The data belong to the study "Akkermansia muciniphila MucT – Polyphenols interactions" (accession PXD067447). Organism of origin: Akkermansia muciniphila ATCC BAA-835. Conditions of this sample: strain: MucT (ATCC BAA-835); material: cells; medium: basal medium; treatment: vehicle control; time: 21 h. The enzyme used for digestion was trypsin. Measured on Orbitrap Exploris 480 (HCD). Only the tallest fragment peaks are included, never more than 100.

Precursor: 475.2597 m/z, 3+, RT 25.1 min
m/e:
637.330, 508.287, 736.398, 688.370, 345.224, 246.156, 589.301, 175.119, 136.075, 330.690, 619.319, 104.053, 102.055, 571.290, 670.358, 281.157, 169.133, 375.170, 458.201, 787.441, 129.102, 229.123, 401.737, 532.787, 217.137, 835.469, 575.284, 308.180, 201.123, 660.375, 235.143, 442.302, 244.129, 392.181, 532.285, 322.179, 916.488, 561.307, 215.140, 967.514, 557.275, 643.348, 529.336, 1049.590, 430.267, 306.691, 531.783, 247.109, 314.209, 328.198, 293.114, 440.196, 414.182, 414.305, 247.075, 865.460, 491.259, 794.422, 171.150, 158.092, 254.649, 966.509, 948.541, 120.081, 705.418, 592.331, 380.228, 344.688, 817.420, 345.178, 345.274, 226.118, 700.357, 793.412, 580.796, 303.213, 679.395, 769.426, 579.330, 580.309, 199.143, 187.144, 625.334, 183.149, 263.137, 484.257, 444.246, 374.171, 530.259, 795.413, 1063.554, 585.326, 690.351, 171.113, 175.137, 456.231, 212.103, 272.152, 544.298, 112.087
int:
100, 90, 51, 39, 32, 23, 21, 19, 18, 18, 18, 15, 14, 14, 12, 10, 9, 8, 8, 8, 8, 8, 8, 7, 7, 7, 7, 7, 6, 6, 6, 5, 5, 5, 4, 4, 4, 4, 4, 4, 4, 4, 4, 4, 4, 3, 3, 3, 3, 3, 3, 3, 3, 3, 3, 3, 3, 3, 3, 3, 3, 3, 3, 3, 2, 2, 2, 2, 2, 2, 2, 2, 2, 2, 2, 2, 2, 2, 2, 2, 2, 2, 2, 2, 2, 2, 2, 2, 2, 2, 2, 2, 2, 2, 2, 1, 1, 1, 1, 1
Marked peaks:
m/z 175.119: y1
m/z 246.156: y2
m/z 345.224: y3
m/z 508.287: y4
m/z 254.649: y4^2
m/z 637.330: y5
m/z 736.398: y6
m/z 835.469: y7
m/z 948.541: y8
m/z 1049.590: y9
m/z 247.075: b2
m/z 375.170: b3
m/z 589.301: b5
m/z 688.370: b6
m/z 344.688: b6^2
m/z 787.441: b7
m/z 916.488: b8
m/z 625.334: b11^2
m/z 158.092: y1-NH3
m/z 328.198: y3-NH3
m/z 491.259: y4-NH3
m/z 619.319: y5-H2O
m/z 458.201: b4-H2O
m/z 571.290: b5-H2O
m/z 670.358: b6-H2O
m/z 769.426: b7-H2O
m/z 561.307: a5
m/z 660.375: a6
m/z 171.113: internal VA
m/z 171.150: internal VV-CO
m/z 187.144: internal TI-CO
m/z 199.143: internal VV
m/z 215.140: internal TI
m/z 235.143: internal YV-CO
m/z 244.129: internal DK
m/z 263.137: internal YV
m/z 293.114: internal EY
m/z 314.209: internal TIV
m/z 345.178: internal DKT
m/z 374.171: internal VEY-H2O
m/z 392.181: internal VEY
m/z 442.302: internal KTIV
m/z 102.055: imm E
m/z 104.053: imm M
m/z 112.087: imm R-NH3
m/z 136.075: imm Y
Best match: MDKTIVVEYVAR [almost certain, 99%]
Modified residues: none
Molecular formula: C63H106N16O19S
Calculated mass: 1422.7541 Da
Mass error: +2.2 ppm
Share of listed intensity explained: 74%